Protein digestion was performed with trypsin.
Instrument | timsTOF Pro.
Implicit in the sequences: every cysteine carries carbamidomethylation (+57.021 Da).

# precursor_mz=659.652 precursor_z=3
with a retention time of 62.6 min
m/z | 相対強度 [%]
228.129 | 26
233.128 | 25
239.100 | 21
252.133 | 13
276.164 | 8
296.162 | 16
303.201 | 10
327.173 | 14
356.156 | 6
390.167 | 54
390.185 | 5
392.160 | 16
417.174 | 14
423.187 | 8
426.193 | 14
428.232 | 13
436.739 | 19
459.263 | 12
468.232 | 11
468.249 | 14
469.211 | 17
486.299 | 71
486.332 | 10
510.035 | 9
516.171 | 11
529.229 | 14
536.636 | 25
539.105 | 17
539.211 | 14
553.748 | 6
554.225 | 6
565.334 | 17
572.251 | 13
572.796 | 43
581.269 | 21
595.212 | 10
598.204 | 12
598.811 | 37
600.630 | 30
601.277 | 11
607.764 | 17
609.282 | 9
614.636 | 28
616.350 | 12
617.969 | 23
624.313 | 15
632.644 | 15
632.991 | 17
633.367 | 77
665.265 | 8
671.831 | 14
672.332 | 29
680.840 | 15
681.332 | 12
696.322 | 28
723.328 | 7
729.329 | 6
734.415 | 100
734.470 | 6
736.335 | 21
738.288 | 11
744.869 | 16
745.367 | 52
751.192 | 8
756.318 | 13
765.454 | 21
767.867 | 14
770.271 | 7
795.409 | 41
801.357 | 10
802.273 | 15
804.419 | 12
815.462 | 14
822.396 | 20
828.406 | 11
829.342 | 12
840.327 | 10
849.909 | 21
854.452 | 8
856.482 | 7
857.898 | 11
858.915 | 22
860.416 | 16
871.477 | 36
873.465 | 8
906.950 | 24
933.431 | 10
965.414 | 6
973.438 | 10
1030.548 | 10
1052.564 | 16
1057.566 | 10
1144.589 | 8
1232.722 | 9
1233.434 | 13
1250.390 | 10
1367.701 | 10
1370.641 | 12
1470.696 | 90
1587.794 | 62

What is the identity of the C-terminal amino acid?
Arginine, i.e. R.

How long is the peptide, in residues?
Residues: 16.

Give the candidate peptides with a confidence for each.
M[Oxidation]LEVQESSWHTFPITR
Assignment confidence: 0.99

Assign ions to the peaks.
276.16 is y2 +TR, 486.30 is y4 +PI, 633.37 is y5 +F, 734.42 is y6 +T, 871.48 is y7 +H, 1057.57 is y8 +W, 1144.59 is y9 +S, 572.80 is y9^2, 680.84 is y11^2 +ES, 744.87 is y12^2 +Q, 1587.79 is y13 +V, 858.92 is y14^2 +E, 390.17 is b3 +M[Oxidation]LE, 616.35 is y5-NH3, 854.45 is y7-NH3, 671.83 is y11-H2O^2, 672.33 is y11-NH3^2, 1470.70 is y12-H2O, 849.91 is y14-H2O^2, 906.95 is y15-NH3^2, 233.13 is a2